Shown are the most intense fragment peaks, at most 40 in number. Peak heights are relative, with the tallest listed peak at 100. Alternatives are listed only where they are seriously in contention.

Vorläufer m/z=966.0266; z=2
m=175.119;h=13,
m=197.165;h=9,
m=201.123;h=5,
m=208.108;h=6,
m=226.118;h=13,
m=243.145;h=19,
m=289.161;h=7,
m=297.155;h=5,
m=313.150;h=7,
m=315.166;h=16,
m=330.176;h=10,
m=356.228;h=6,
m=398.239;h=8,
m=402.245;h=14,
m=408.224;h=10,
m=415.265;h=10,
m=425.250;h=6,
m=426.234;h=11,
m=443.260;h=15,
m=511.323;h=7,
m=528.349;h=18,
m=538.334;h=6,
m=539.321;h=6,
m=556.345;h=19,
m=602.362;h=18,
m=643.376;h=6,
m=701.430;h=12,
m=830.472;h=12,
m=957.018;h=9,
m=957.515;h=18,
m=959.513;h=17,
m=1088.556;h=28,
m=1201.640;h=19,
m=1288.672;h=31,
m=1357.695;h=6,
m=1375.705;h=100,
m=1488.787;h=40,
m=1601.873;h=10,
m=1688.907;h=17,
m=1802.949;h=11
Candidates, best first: {"KNSLISSLEEEVSILNR": 0.99}
PTMs: none | Mass error: +0.8 ppm | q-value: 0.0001 | From protein: Nuclear mitotic apparatus protein 1 (NUMA1, Q14980) | Protein positions: 1223-1239 | Precursor neutral mass: 1930.039 Da | Order taken from the database: S13-I14
Fragment assignments: 1375.705 [y12], 1488.787 [y13], 1288.672 [y11], 1088.556 [y9], 556.345 [b5], 1201.640 [y10], 243.145 [b2], 528.349 [a5], 957.515 [prec-NH3²⁺], 602.362 [y5], 959.513 [y8], 1688.907 [y15], 315.166 [internal-NSL], 443.260 [b4], 402.245 [y3], 226.118 [b2-NH3], 175.119 [y1], 830.472 [y7], 701.430 [y6], 1802.949 [y16], 426.234 [b4-NH3], 330.176 [b3], 415.265 [a4], 1601.873 [y14], 957.018 [prec-H2O²⁺], 289.161 [y2], 313.150 [b3-NH3], 539.321 [b5-NH3], 1357.695 [y12-H2O], 538.334 [b5-H2O], 425.250 [b4-H2O], 643.376 [b6], 201.123 [internal-SL], 297.155 [internal-NSL-H2O]

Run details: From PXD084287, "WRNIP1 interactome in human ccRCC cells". Sample from Homo sapiens. Sample conditions: strain: 786-O; material: cell lysate immunoprecipitate; health: clear cell renal cell carcinoma; treatment: MG132; time: 6 h; extract: anti-WRNIP1 immunoprecipitation. The proteins were cleaved with trypsin. MS instrument: Q Exactive HF | fragmentation: HCD.